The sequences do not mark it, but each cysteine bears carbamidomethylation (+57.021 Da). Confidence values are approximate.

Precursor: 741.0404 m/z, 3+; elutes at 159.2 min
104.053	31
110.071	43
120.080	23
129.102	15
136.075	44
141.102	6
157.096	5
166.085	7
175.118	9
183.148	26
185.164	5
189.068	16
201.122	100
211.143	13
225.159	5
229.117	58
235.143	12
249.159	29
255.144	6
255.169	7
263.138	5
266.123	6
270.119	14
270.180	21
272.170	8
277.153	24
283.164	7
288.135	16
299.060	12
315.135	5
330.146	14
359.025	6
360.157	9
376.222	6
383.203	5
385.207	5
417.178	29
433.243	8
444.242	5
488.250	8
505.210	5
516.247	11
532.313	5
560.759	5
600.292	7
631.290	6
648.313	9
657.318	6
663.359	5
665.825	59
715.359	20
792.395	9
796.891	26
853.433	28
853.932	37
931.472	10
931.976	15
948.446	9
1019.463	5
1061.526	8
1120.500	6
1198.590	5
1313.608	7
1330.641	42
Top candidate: DLMGVIYVPLTDQQHQLHN (secure, 99%)
Mods: none
Formula: C98H153N27O30S
Calculated mass: 2220.0997 Da
Intensity explained: 83%
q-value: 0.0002
Neutral mass: 2220.099 Da
Order not fixed by the main ion series: D1-L2, P9-L10, D12-Q14, H15-Q16, H18-N19
Annotated peaks: 104.053 immonium M, 110.071 immonium H, 129.102 GV-CO internal, 136.075 immonium Y, 157.096 GV internal, 183.148 PL-CO internal, 189.068 MG internal, 201.122 a2, 211.143 PL internal, 229.117 b2, 235.143 YV-CO internal, 249.159 IY-CO internal, 263.138 YV internal, 266.123 QH internal, 270.119 y2, 270.180 GVI internal, 277.153 IY internal, 288.135 MGV internal, 360.157 b3, 376.222 VIY internal, 383.203 y3, 417.178 b4, 433.243 GVIY internal, 488.250 a5, 516.247 b5, 560.759 y9^2+, 631.290 y5-NH3, 648.313 y5, 657.318 y11-NH3^2+, 665.825 y11^2+, 715.359 y12^2+, 792.395 b7, 796.891 y13^2+, 853.433 y14^2+, 853.932 y14^2+ isotope, 931.472 y16^2+, 931.976 y16^2+ isotope, 1019.463 y8, 1120.500 y9, 1313.608 y11-NH3, 1330.641 y11

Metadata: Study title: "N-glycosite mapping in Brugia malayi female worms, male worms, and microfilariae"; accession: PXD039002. Derived from Brugia malayi. The study maps N-linked glycosylation sites across the proteome of the filarial parasite Brugia malayi at three host stages: adult female worms, adult male worms and microfilariae. Tryptic peptides were deglycosylated with PNGase F in 18O water, either without enrichment (total) or after Fbs1-GYR enrichment of N-glycopeptides. Each stage sample was a pooled lysate analysed in technical triplicate. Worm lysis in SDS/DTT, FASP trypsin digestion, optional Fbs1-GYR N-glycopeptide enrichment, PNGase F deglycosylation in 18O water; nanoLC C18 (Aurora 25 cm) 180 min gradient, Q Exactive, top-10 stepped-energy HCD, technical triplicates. Sample conditions: material: whole worms; time: adult male; treatment: PNGase F deglycosylation in 18O water; extract: total tryptic peptides (no enrichment). The peptides come from proteins digested with trypsin. Data acquired on Q Exactive.